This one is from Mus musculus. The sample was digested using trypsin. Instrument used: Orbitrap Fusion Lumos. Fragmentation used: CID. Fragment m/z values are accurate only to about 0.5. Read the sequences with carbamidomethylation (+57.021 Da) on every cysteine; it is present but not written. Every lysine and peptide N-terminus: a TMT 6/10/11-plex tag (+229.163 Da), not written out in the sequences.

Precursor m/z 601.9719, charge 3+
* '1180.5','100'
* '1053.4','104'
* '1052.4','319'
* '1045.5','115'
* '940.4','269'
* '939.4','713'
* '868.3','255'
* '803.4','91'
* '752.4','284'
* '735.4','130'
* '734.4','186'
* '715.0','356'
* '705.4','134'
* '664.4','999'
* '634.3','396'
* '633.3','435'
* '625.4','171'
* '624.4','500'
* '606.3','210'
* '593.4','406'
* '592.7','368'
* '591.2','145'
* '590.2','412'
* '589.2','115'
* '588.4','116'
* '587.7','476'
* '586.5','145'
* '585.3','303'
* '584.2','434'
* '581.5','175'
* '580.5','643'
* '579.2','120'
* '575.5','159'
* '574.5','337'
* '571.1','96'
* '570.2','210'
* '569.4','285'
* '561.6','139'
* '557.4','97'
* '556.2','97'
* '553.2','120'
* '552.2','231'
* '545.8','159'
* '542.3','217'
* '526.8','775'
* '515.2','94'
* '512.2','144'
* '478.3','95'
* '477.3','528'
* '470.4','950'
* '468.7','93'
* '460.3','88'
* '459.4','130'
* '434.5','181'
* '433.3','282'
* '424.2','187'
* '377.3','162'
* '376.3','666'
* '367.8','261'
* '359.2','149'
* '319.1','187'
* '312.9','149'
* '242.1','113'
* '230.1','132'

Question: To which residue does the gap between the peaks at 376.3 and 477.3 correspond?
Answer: Between the peaks lies a gap of 101.0, matching threonine (T), for which the residue mass is 101.0.

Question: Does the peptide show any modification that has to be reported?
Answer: Yep: oxidation on M9.

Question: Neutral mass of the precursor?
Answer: Result 1802.894 Da; calc: (m/z − 1.00728) × 3.

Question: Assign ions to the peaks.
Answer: 376.3 = y1 +K; 477.3 = y2 +T; 624.4 = y3 +M(+15.99); 752.4 = y4 +Q; 433.3 = y5^2+ +L; 468.7 = y6^2+ +A; 705.4 = b4; 868.3 = b5 +Y; 939.4 = b6 +A; 470.4 = b6^2+; 1052.4 = b7 +L; 526.8 = b7^2+; 1180.5 = b8 +Q; 664.4 = b9^2+ +M(+15.99); 715.0 = b10^2+ +T; 359.2 = y1-NH3; 734.4 = y4-H2O; 606.3 = a3; 377.3 = y1 iso1; 478.3 = y2 iso1; 625.4 = y3 iso1; 940.4 = b6 iso1; 1053.4 = b7 iso1

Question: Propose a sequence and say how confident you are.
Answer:
- DCEAYALQM(+15.99)TK [0.99]

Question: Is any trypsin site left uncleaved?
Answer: Count: 0.

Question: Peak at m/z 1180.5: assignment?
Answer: The signal at m/z 1180.5 corresponds to b8, namely the first 8 residues (DCEAYALQ), charge 1+.

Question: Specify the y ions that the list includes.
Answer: y1, y2, y3, y4, y5 and y6.